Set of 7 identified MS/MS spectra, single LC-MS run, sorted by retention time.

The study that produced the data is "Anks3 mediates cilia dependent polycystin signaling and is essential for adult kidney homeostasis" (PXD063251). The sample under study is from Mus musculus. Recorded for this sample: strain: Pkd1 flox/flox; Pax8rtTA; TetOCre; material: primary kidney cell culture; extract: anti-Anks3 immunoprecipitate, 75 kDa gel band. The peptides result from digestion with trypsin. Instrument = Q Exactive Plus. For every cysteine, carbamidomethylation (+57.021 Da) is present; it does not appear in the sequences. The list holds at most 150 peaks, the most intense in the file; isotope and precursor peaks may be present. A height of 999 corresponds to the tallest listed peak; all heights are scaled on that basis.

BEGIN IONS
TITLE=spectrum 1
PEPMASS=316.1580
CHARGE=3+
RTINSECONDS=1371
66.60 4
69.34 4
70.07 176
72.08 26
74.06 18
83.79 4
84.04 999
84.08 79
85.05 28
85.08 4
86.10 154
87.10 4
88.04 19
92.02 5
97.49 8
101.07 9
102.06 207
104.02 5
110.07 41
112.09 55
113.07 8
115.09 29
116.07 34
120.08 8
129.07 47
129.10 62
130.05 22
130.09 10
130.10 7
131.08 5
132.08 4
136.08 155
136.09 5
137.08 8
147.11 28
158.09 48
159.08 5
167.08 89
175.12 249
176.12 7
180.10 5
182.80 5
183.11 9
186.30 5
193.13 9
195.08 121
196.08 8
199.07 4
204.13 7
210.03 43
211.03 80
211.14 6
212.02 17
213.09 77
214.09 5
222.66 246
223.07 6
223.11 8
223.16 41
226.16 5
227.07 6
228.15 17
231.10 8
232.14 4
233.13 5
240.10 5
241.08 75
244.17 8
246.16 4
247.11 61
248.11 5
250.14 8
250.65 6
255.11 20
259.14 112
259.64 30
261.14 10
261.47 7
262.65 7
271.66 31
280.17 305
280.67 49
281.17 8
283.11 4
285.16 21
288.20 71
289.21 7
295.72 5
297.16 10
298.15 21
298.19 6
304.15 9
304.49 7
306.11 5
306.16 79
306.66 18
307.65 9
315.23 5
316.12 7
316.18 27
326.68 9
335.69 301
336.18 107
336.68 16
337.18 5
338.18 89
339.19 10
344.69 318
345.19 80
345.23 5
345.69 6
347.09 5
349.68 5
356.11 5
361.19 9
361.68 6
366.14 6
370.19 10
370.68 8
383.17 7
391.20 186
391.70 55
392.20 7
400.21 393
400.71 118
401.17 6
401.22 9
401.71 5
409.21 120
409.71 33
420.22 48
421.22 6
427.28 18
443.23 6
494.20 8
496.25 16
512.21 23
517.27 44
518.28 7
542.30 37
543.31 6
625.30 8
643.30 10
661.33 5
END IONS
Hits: {"EEEDRLR": "near certain"}
Annotated peaks: imm. E-H2O = 84.04 | imm. E-H2O isotope = 85.05 | imm. L/I = 86.10 | imm. L/I isotope = 87.10 | imm. D = 88.04 | a1 = 102.06 | imm. R-NH3 = 112.09 | y1-NH3 = 158.09 | y1 = 175.12 | y1 isotope = 176.12 | y3^2+ = 222.66 | y3^2+ isotope = 223.16 | a2 = 231.10 | b2-H2O = 241.08 | y4-NH3^2+ = 271.66 | y4^2+ = 280.17 | y4^2+ isotope = 280.67 | y4^2+ 2nd isotope = 281.17 | y2 = 288.20 | y2 isotope = 289.21 | y5-H2O^2+ = 335.69 | y5-H2O^2+ isotope = 336.18 | y5-H2O^2+ 2nd isotope = 336.68 | y5-H2O^2+ 3rd isotope = 337.18 | y5^2+ = 344.69 | y5^2+ isotope = 345.19 | y5^2+ 2nd isotope = 345.69 | y6-H2O^2+ = 400.21 | y6-H2O^2+ isotope = 400.71 | y6^2+ = 409.21 | y6^2+ isotope = 409.71 | y3-NH3 = 427.28 | y4-NH3 = 542.30 | y4-NH3 isotope = 543.31

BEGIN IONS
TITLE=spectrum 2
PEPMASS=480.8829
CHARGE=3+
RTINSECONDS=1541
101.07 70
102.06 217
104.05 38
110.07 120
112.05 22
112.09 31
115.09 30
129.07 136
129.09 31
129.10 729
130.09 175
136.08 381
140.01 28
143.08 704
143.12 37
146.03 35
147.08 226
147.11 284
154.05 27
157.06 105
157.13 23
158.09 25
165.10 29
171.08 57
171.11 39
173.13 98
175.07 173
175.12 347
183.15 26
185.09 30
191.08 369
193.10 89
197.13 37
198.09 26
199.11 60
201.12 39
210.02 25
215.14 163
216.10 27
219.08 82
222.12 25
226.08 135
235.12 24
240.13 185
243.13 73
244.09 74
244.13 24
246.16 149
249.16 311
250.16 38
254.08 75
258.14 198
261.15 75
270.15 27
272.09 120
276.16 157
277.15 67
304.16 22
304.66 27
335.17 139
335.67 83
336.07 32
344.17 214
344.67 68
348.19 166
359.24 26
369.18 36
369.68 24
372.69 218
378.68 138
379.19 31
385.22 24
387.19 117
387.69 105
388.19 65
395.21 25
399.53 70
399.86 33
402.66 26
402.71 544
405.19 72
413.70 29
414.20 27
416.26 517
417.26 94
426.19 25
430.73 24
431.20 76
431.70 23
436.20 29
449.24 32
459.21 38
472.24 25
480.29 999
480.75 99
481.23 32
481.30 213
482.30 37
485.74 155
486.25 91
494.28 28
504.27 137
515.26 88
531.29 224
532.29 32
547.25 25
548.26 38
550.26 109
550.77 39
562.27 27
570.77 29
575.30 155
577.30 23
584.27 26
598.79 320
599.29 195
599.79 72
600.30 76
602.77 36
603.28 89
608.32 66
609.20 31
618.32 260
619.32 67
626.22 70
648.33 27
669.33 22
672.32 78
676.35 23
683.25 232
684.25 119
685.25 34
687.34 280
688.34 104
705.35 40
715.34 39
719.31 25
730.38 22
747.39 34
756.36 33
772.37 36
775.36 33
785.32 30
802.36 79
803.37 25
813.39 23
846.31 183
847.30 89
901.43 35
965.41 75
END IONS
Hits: {"SMEKENM[+15.9949]AVEEK": "near certain"}
Annotated peaks: imm. E = 102.06 | imm. M = 104.05 | y1-H2O = 129.10 | y1-NH3 = 130.09 | y1 = 147.11 | a2 = 191.08 | b2 = 219.08 | y2-H2O = 258.14 | y2 = 276.16 | y3-H2O = 387.19 | y3-H2O isotope = 388.19 | y3 = 405.19 | y4 = 504.27 | y5 = 575.30 | y10-H2O^2+ = 602.77 | y10-NH3^2+ = 603.28 | b6 = 719.31 | y8-CH4SO = 901.43 | y8 = 965.41

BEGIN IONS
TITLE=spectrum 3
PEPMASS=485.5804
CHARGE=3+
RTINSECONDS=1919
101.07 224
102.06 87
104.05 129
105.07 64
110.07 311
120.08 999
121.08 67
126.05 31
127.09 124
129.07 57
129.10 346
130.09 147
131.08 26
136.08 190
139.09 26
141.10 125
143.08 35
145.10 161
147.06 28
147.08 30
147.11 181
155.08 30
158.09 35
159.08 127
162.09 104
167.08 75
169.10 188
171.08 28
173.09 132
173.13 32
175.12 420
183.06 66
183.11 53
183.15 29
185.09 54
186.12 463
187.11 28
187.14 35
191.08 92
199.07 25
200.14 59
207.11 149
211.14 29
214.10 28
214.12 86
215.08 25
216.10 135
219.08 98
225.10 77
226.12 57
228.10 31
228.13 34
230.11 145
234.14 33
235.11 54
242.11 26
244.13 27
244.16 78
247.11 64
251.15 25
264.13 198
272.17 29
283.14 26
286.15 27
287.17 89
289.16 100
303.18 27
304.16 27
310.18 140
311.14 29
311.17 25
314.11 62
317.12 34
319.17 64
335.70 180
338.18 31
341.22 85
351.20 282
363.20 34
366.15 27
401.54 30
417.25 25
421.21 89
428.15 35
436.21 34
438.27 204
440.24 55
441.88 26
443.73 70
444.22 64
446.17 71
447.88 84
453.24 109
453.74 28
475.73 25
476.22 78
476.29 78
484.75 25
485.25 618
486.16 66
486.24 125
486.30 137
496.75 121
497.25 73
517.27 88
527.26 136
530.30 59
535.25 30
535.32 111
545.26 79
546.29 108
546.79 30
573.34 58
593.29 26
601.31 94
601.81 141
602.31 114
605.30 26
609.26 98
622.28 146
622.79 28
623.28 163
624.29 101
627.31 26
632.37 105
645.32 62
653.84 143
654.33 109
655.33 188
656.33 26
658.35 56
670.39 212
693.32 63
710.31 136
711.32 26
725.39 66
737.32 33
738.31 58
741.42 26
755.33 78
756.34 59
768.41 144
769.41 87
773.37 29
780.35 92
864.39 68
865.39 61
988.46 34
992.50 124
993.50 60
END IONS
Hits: {"FSQVSHLQSHQR as its M+1 isotope": "very likely"}
Annotated peaks: imm. Q = 101.07 | imm. H = 110.07 | imm. F = 120.08 | imm. F isotope = 121.08 | y1-NH3 = 158.09 | y1 = 175.12 | a2 = 207.11 | b2 = 235.11 | y4^2+ = 264.13 | y2-NH3 = 286.15 | y2 = 303.18 | internal-SHL = 338.18 | y3 = 440.24 | b4-H2O = 444.22 | y7^2+ = 453.24 | y7^2+ isotope = 453.74 | y8^2+ = 496.75 | y8^2+ isotope = 497.25 | y4 = 527.26 | y9^2+ = 546.29 | y9^2+ isotope = 546.79 | y10-H2O^2+ = 601.31 | y10-NH3^2+ = 601.81 | y10-NH3^2+ isotope = 602.31 | y11-NH3^2+ = 645.32 | y11^2+ = 653.84 | y5 = 655.33 | y5 isotope = 656.33 | y6 = 768.41 | y8 = 992.50
Another precursor seems to contribute: TADGSLQSASSEGSR/3 at m/z 484.89, with b2 = 173.09 | y3 = 319.17 | y5 = 535.25 | y6 = 622.28 | y7 = 693.32 | y8 = 780.35

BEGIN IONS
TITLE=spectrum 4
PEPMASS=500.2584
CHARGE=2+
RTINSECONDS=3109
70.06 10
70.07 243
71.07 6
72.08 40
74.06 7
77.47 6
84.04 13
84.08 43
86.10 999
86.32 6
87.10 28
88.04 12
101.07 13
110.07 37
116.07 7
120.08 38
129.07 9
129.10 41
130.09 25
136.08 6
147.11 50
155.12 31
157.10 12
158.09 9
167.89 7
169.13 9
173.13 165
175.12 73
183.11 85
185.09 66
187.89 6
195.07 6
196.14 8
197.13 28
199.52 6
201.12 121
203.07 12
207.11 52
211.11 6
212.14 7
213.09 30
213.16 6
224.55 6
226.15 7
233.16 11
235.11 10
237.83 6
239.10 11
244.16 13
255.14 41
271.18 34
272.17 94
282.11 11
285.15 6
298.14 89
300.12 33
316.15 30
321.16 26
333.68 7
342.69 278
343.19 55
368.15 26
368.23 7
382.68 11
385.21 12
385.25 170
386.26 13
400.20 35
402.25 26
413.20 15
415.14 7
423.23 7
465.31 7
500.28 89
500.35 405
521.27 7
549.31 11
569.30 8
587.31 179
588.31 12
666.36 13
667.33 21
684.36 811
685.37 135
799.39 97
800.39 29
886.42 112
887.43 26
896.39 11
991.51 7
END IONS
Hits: {"LSDPSDLPR": "near certain"}
Annotated peaks: imm. P = 70.07 | imm. P isotope = 71.07 | imm. L/I = 86.10 | imm. L/I isotope = 87.10 | imm. D = 88.04 | internal-PS-CO = 157.10 | y1-NH3 = 158.09 | a2 = 173.13 | y1 = 175.12 | b2-H2O = 183.11 | internal-PS = 185.09 | b2 = 201.12 | internal-SD = 203.07 | internal-DP = 213.09 | y2-NH3 = 255.14 | y2 = 272.17 | internal-SDP-H2O = 282.11 | y5-H2O^2+ = 285.15 | b3-H2O = 298.14 | internal-SDP = 300.12 | b3 = 316.15 | y6-H2O^2+ = 333.68 | y6^2+ = 342.69 | y6^2+ isotope = 343.19 | y3-NH3 = 368.23 | a4 = 385.21 | y3 = 385.25 | y3 isotope = 386.26 | y7^2+ = 400.20 | b4 = 413.20 | internal-DPSD = 415.14 | y5-H2O = 569.30 | y5 = 587.31 | y5 isotope = 588.31 | y6-H2O = 666.36 | y6-NH3 = 667.33 | y6 = 684.36 | y6 isotope = 685.37 | y7 = 799.39 | y7 isotope = 800.39 | y8 = 886.42 | y8 isotope = 887.43

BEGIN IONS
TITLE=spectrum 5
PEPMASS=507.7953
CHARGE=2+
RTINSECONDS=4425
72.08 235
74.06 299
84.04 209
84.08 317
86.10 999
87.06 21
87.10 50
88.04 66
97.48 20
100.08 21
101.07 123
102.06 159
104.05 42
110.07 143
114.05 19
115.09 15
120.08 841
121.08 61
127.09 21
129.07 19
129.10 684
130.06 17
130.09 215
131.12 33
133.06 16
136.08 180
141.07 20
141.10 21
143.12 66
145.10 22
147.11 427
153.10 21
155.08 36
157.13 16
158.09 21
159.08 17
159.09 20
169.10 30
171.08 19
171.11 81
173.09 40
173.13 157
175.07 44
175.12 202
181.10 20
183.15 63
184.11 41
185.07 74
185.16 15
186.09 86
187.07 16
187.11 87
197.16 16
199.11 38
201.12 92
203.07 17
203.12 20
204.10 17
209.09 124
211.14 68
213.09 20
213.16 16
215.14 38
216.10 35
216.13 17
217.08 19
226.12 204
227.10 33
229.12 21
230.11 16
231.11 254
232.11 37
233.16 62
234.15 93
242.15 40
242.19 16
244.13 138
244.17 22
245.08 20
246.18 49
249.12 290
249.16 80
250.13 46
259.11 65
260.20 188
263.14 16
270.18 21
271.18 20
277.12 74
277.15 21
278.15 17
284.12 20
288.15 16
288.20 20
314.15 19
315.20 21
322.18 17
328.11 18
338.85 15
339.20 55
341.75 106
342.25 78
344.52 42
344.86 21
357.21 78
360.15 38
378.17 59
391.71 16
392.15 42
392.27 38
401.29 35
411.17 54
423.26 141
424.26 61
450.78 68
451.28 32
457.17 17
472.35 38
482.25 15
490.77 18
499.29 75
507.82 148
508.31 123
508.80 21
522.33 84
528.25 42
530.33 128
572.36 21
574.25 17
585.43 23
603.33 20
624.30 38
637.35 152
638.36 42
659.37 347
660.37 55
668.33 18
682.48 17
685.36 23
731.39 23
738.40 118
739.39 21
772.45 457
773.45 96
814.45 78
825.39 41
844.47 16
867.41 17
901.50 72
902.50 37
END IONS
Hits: {"LELEEIIR": "near certain"}
Annotated peaks: imm. E-H2O = 84.04 | imm. L/I = 86.10 | imm. L/I isotope = 87.10 | imm. E = 102.06 | y1-NH3 = 158.09 | y1 = 175.12 | a2 = 215.14 | y2-NH3 = 271.18 | y2 = 288.20 | y3 = 401.29 | y4 = 530.33 | y5 = 659.37 | y6 = 772.45 | y7 = 901.50 | y7 isotope = 902.50

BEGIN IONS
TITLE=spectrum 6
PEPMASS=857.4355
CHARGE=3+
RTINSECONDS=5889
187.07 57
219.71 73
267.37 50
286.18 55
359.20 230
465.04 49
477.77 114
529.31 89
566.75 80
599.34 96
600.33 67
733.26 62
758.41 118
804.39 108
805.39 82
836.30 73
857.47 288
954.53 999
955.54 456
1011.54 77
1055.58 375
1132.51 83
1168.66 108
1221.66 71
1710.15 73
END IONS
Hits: {"KEELVSSEDDAQALTPVTQGLPSR": "very likely"}
Annotated peaks: internal-DA = 187.07 | internal-ALT = 286.18 | y3 = 359.20 | y9^2+ = 477.77 | y5 = 529.31 | b10^2+ = 566.75 | b5 = 599.34 | y7 = 758.41 | y9 = 954.53 | y9 isotope = 955.54 | y10 = 1055.58 | y11 = 1168.66

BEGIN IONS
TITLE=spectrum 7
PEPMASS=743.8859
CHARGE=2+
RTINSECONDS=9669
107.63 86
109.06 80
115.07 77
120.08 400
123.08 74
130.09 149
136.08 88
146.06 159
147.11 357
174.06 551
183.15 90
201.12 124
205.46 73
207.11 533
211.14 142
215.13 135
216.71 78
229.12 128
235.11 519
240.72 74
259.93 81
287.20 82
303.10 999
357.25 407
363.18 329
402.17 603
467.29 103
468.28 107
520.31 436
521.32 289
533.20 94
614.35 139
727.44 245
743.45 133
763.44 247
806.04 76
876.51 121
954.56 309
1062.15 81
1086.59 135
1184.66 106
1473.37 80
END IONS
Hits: {"[+42.0106]-MEVMNLIEQPIK": "near certain"}
Annotated peaks: y1-NH3 = 130.09 | a1 = 146.06 | y1 = 147.11 | b1 = 174.06 | internal-PI-CO = 183.15 | internal-EV-CO = 201.12 | internal-PI = 211.14 | internal-EV = 229.12 | b2 = 303.10 | y3 = 357.25 | b3 = 402.17 | y4-H2O = 467.29 | y4-NH3 = 468.28 | b4 = 533.20 | y5 = 614.35 | y6 = 727.44 | y8 = 954.56 | y10 = 1184.66